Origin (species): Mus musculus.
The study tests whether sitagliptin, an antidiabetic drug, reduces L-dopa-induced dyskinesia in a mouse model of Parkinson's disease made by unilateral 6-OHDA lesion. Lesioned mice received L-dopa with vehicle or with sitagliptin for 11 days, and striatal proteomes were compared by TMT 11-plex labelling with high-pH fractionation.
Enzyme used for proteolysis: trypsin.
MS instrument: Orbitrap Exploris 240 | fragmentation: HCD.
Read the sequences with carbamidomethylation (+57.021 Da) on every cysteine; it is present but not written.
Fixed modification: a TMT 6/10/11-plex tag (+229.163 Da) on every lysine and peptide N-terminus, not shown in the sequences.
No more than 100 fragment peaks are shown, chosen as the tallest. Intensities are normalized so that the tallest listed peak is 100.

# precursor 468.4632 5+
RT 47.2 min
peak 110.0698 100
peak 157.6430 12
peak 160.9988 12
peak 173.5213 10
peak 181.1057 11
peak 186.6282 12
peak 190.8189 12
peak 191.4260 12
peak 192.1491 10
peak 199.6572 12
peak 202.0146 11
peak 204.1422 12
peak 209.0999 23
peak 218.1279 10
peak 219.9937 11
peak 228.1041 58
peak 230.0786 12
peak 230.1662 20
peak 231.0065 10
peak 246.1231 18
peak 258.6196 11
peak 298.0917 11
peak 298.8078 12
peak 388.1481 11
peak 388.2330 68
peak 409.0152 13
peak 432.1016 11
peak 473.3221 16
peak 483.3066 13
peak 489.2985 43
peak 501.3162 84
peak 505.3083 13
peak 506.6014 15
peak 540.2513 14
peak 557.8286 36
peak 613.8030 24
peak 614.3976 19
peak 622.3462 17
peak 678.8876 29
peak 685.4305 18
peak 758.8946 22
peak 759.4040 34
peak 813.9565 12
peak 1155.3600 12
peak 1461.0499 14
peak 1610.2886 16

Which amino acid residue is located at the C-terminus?
K, that is, lysine.

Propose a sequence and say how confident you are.
ASLIAHCLEHKDEK
Conf.: firm
Also possible: none close

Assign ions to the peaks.
imm(H) (110.07) | int AH-CO (181.11) | int AH (209.10) | whole tag (230.17) | int HC (298.09) | b2 (388.23) | a3 (473.32) | b3-H2O (483.31) | y4++ (489.30) | b3 (501.32) | y2 (505.31) | y5++ (557.83) | b4 (614.40) | y6++ (622.35) | y7++ (678.89) | b5 (685.43) | y8++ (758.89)